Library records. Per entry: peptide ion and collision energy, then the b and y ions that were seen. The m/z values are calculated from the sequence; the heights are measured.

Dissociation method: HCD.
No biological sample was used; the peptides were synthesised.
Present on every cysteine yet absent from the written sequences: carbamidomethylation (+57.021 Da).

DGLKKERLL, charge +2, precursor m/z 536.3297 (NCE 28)
132.10	20	y1
173.06	10	b2
286.14	30	b3
393.76	230	y6^2
401.29	50	y3
414.23	80	b4
450.31	80	y7^2
470.78	100	b8^2
478.82	999	y8^2
530.33	180	y4
542.33	30	b5
658.42	370	y5
671.37	20	b6
786.52	130	y6

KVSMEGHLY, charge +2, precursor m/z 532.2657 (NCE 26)
182.08	120	y1
228.17	130	b2
295.17	290	y2
315.20	30	b3
385.19	879	b7^2
432.22	40	y3
441.73	799	b8^2
446.24	20	b4
489.25	110	y4
575.29	50	b5
618.29	90	y5
632.31	50	b6
749.33	70	y6
769.37	749	b7
836.36	999	y7
882.45	80	b8
935.43	470	y8

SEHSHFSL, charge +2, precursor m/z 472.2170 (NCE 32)
110.07	420	immonium H
132.10	689	y1
217.08	150	b2
219.13	739	y2
289.62	330	b5^2
354.14	350	b3
363.15	440	b6^2
364.18	230	y6^2
366.20	50	y3
406.67	529	b7^2
441.17	350	b4
503.26	110	y4
578.23	999	b5
590.29	170	y5
725.30	230	b6
727.35	210	y6
812.33	120	b7

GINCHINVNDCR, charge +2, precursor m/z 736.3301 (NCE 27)
335.15	999	y2
514.24	272	y8^2
564.22	363	y4
582.25	454	b5
594.26	272	y9^2
651.28	636	y10^2
663.29	182	y5
695.33	454	b6
777.33	908	y6
890.41	545	y7
908.44	182	b8
1027.47	363	y8
1137.51	454	b10
1187.50	182	y9

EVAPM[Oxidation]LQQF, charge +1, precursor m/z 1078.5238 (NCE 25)
422.20	40	y3
544.24	30	b5
657.33	100	b6
779.38	999	y6
785.39	170	b7
850.41	230	y7
913.44	150	b8

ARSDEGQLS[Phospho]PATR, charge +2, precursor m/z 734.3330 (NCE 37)
175.12	490	y1
228.15	80	b2
276.17	110	y2
315.18	50	b3
347.20	50	y3
430.20	549	b4
444.26	999	y4
559.25	200	b5
616.27	110	b6
744.33	310	b7
857.41	90	b8
909.42	50	y8
1038.46	70	y9

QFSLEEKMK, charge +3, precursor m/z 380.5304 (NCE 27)
147.11	378	y1
203.63	27	y3^2
268.15	122	y4^2
276.13	40	b2
278.15	364	y2
332.67	95	y5^2
363.17	40	b3
389.21	297	y6^2
406.25	257	y3
432.73	810	y7^2
506.26	95	y8^2
535.29	540	y4
664.33	999	y5
777.42	122	y6
864.45	95	y7

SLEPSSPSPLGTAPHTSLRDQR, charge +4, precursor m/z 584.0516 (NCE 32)
175.12	40	y1
201.12	589	b2
303.18	789	y2
330.17	150	b3
370.53	60	y9^3
387.71	10	y6^2
418.20	10	y3
446.90	20	y12^3
484.60	10	y13^3
506.77	30	y8^2
514.25	20	b5
516.95	519	y14^3
545.96	70	y15^3
555.29	350	y9^2
578.31	110	y16^3
590.81	130	y10^2
607.32	70	y17^3
641.34	140	y11^2
668.68	140	y19^3
669.85	999	y12^2
726.39	330	y13^2
774.42	20	y6
774.92	839	y14^2
785.37	30	b8
818.43	250	y15^2
866.96	539	y16^2
910.47	180	y17^2
953.99	210	y18^2

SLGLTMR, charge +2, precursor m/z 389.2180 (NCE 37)
175.12	400	y1
201.12	160	b2
258.14	70	b3
306.16	90	y2
407.21	170	y3
520.29	70	y4
577.31	999	y5
690.40	30	y6

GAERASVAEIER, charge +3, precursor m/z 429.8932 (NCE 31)
129.07	90	b2
175.12	569	y1
209.13	40	y3^2
286.64	80	b6^2
304.16	370	y2
309.17	30	y5^2
336.18	20	b7^2
371.70	10	b8^2
414.21	110	b4
417.25	979	y3
485.25	80	b5
515.79	310	y9^2
546.29	979	y4
557.28	30	b11^2
572.28	639	b6
580.31	480	y10^2
615.83	20	y11^2
617.33	999	y5
671.35	539	b7
716.39	70	y6
742.38	190	b8
803.43	20	y7
871.43	90	b9

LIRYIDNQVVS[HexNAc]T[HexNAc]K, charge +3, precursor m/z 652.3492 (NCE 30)
147.11	200	y1
227.18	30	b2
383.28	130	b3
444.75	90	b7^2
508.78	509	b8^2
558.31	280	b9^2
607.85	50	b10^2
659.42	100	b5
774.45	999	b6
888.49	50	b7
1016.55	370	b8
1115.62	460	b9
1214.69	579	b10

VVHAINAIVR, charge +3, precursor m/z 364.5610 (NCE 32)
175.12	360	y1
194.14	20	y3^2
199.14	10	b2
274.19	999	y2
317.69	10	b6^2
336.20	310	b3
387.27	380	y3
407.24	310	b4
447.27	40	y8^2
458.31	270	y4
520.32	130	b5
572.35	140	y5
634.37	110	b6
685.44	40	y6
705.40	90	b7
756.47	80	y7

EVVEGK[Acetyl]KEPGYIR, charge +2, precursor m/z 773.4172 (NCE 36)
175.12	140	y1
229.12	519	b2
288.20	30	y2
328.19	90	b3
431.74	20	y7^2
451.27	10	y3
508.29	50	y4
545.31	150	y9^2
605.34	999	y5
609.83	80	y10^2
659.36	170	y11^2
708.90	30	y12^2
734.38	340	y6
862.48	500	y7
941.49	30	b8
1032.58	80	y8
1089.61	500	y9
1218.65	410	y10
1317.72	190	y11

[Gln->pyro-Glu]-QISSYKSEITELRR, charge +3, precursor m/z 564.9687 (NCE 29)
175.12	150	y1
222.66	280	y3^2
225.12	80	b2
287.18	10	y4^2
312.16	140	b3
331.22	10	y2
337.70	60	y5^2
394.24	270	y6^2
399.19	70	b4
444.30	40	y3
458.76	60	y7^2
502.28	659	y8^2
560.78	10	b10^2
562.25	20	b5
566.33	999	y9^2
573.35	30	y4
647.86	529	y10^2
674.39	40	y5
691.38	390	y11^2
734.89	529	y12^2
759.89	120	b13^2
777.38	10	b7
906.42	100	b8
1019.50	20	b9
1249.59	20	b11